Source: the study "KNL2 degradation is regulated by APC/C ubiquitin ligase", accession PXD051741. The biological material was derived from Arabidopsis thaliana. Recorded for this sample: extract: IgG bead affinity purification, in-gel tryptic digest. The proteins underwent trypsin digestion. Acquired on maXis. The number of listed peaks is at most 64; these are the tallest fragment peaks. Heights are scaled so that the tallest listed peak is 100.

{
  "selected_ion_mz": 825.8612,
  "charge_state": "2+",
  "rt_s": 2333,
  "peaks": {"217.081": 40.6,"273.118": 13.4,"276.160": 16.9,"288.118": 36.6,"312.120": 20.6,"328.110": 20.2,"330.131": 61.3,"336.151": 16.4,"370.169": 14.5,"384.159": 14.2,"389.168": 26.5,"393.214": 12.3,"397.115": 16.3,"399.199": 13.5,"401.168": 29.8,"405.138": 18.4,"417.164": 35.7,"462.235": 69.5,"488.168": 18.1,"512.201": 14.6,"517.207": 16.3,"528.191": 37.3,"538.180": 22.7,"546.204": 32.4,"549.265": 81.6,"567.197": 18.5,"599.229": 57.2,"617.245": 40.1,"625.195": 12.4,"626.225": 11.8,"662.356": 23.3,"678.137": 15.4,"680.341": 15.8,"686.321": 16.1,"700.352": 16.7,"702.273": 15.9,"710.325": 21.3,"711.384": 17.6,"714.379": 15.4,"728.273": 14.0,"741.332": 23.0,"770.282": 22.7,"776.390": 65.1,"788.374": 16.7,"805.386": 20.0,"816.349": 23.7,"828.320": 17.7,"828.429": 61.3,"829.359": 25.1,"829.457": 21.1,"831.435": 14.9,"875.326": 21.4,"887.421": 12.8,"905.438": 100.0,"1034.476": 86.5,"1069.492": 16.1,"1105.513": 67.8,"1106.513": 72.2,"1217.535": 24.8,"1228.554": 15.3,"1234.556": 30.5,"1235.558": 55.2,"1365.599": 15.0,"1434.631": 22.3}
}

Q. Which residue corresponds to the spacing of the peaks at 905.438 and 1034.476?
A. The difference is 129.038, which corresponds to glutamate (E), residue mass 129.043.

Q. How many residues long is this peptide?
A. Residues: 14.

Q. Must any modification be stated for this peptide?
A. No, none.

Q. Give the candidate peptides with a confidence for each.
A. {"SEAEEAEENLSWEK": 0.99}

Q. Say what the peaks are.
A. 905.438 (y(7)), 1034.476 (y(8)), 549.265 (y(4)), 1106.513 (y(9) M+1), 462.235 (y(3)), 1105.513 (y(9)), 776.390 (y(6)), 330.131 (EAE internal), 599.229 (b(6)-18), 217.081 (b(2)), 617.245 (b(6)), 528.191 (b(5)-18), 288.118 (b(3)), 417.164 (b(4)), 546.204 (b(5)), 1234.556 (y(10)), 401.168 (AEEA internal), 389.168 (a(4)), 1217.535 (y(10)-17), 662.356 (y(5)), 1434.631 (y(12)), 875.326 (b(8)), 312.120 (EAE-18 internal), 728.273 (b(7)-18), 887.421 (y(7)-18)

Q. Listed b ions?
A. b2, b3, b4, b5, b6 and b8.

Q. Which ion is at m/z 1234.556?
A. m/z 1234.556 is due to y(10), that is, the last 10 residues (EAEENLSWEK), charge 1+.

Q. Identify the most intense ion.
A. What appears at m/z 905.438 is y(7), namely the last 7 residues (ENLSWEK), charge 1+.